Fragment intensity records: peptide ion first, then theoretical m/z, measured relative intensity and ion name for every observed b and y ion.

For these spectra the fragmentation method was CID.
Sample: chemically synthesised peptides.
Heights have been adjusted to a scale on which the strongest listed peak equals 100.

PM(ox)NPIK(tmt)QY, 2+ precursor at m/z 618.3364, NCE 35
182.081;1.0 y1
245.095;24.0 b2
310.140;4.0 y2
359.138;27.0 b3
390.744;1.0 y4^2
439.271;9.0 y5^2
456.191;3.0 b4
463.770;37.0 b6^2
496.292;18.0 y6^2
527.799;100.0 b7^2
569.275;10.0 b5
569.810;10.0 y7^2
667.398;27.0 y3
780.482;5.0 y4
877.534;75.0 y5
926.533;8.0 b6
991.577;55.0 y6

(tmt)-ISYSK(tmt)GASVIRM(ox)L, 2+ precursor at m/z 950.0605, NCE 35
343.254;15.0 b1
430.286;10.0 b2
431.744;3.0 y8^2
435.238;3.0 y3
547.834;2.0 b6^2
548.323;5.0 y4
583.353;9.0 b7^2
593.350;7.0 b3
610.373;3.0 y9^2
626.869;5.0 b8^2
647.391;3.0 y5
653.889;4.0 y10^2
676.403;17.0 b9^2
680.382;6.0 b4
732.945;21.0 b10^2
734.423;12.0 y6
735.421;7.0 y11^2
778.937;7.0 y12^2
805.460;6.0 y7
810.995;84.0 b11^2
862.482;100.0 y8
884.513;58.0 b12^2
1037.640;16.0 b5
1094.661;7.0 b6
1165.698;15.0 b7
1219.739;4.0 y9
1252.730;8.0 b8
1306.771;8.0 y10
1351.799;9.0 b9
1464.883;11.0 b10
1469.835;3.0 y11
1556.867;15.0 y12
1620.984;1.0 b11

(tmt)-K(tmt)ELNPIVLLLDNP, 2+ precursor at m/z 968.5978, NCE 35
571.309;2.0 y5
577.371;6.0 b6^2
587.428;1.0 b1
626.905;20.0 b7^2
683.447;35.0 b8^2
684.393;18.0 y6
716.471;2.0 b2
739.989;61.0 b9^2
783.461;1.0 y7
796.531;18.0 b10^2
829.555;2.0 b3
854.045;100.0 b11^2
911.066;96.0 b12^2
943.598;7.0 b4
1153.734;4.0 b6
1252.803;12.0 b7
1365.887;9.0 b8
1478.971;5.0 b9
1592.055;1.0 b10
1707.082;2.0 b11

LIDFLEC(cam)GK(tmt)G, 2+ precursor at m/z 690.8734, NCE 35
342.202;5.0 b3
390.200;1.0 y5^2
433.297;8.0 y2
489.271;13.0 b4
490.319;24.0 y3
520.276;7.0 y7^2
577.789;14.0 y8^2
602.355;12.0 b5
634.331;7.0 y9^2
650.349;30.0 y4
653.357;100.0 b9^2
731.397;10.0 b6
779.392;30.0 y5
891.428;7.0 b7
892.476;12.0 y6
948.450;4.0 b8
1039.544;8.0 y7
1154.571;4.0 y8

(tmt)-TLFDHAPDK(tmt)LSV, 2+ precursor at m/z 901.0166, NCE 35
331.218;5.0 b1
444.302;9.0 b2
563.790;2.0 b8^2
591.370;9.0 b3
675.460;46.0 y4
679.369;1.0 y10^2
706.397;100.0 b4
735.911;3.0 y11^2
742.419;17.0 b9^2
790.487;3.0 y5
798.961;19.0 b10^2
842.477;10.0 b11^2
843.456;35.0 b5
887.540;44.0 y6
914.493;24.0 b6
958.577;22.0 y7
1095.636;71.0 y8
1126.573;33.0 b8
1210.663;9.0 y9
1357.731;7.0 y10
1470.815;3.0 y11

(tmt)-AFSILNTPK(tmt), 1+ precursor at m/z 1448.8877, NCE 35
448.276;10.1 b2
473.328;100.0 y2
535.308;42.0 b3
574.376;23.2 y3
648.392;49.3 b4
688.419;33.3 y4
761.476;55.1 b5
801.503;34.8 y5
875.519;82.6 b6
914.587;20.3 y6
976.567;89.8 b7
1001.619;10.1 y7
1073.619;1.4 b8
1148.688;13.0 y8

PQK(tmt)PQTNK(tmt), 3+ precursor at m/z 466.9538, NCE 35
226.119;21.0 b2
292.192;27.0 b3^2
296.187;2.0 y3^2
340.718;3.0 b4^2
360.216;3.0 y4^2
376.276;18.0 y1
404.748;14.0 b5^2
408.742;100.0 y5^2
455.271;79.0 b6^2
490.319;14.0 y2
512.293;5.0 b7^2
583.377;52.0 b3
587.371;60.0 y6^2
591.366;22.0 y3
651.401;6.0 y7^2
719.425;2.0 y4
816.478;13.0 y5

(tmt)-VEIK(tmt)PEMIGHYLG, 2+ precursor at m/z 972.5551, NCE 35
329.239;3.0 b1
458.281;7.0 b2
460.221;1.0 y8^2
489.246;2.0 y4
546.267;3.0 y5
571.365;4.0 b3
577.863;7.0 b6^2
643.383;10.0 b7^2
659.351;2.0 y6
687.376;3.0 y10^2
699.925;26.0 b8^2
728.436;15.0 b9^2
743.918;1.0 y11^2
790.392;3.0 y7
796.965;100.0 b10^2
808.439;4.0 y12^2
878.497;61.0 b11^2
919.434;1.0 y8
928.623;33.0 b4
935.039;44.0 b12^2
1016.487;10.0 y9
1154.719;8.0 b6
1285.759;8.0 b7
1373.745;4.0 y10
1398.843;12.0 b8
1455.865;9.0 b9
1486.829;3.0 y11
1615.872;3.0 y12